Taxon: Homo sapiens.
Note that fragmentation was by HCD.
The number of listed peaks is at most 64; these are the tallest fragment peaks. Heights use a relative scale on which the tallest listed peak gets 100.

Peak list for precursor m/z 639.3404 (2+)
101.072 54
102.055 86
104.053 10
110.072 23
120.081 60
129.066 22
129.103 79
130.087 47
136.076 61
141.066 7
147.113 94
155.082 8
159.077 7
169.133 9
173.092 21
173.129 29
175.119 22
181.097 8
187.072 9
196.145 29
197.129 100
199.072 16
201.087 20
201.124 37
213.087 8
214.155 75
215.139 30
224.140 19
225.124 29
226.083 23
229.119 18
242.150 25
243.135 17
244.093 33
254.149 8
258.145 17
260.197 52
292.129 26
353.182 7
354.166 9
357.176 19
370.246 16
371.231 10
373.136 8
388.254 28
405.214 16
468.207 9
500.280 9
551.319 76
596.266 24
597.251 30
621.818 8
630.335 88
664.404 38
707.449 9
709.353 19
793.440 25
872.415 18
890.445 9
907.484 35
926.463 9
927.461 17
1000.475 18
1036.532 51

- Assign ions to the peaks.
  y_1+ at 147.11, y_2+ at 260.20, y_3+ at 388.25, y_4+ at 551.32, y_5+ at 664.40, y_6+ at 793.44, y_7+ at 907.48, y_8+ at 1036.53, b_2+ at 242.15, y_1-H2O+ at 129.10, y_1-NH3+ at 130.09, y_3-H2O+ at 370.25, y_3-NH3+ at 371.23, b_2-H2O+ at 224.14, b_2-NH3+ at 225.12, b_3-H2O+ at 353.18, b_3-NH3+ at 354.17, b_4-NH3+ at 468.21, b_5-H2O+ at 596.27, b_5-NH3+ at 597.25, b_6-H2O+ at 709.35, b_7-H2O+ at 872.42, b_8-H2O+ at 1000.48, a_1+ at 101.07, a_2+ at 214.16, prec-H2O++ at 630.34, internal LE-CO at 215.14, internal EN-H2O at 226.08, internal LE at 243.14, internal EN at 244.09, internal YQ at 292.13, internal LEN at 357.18, internal ENE at 373.14, internal IYQ at 405.21, Imm-E at 102.06, Imm-Y at 136.08

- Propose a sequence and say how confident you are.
  QLENEIYQIK
Assignment confidence: 0.99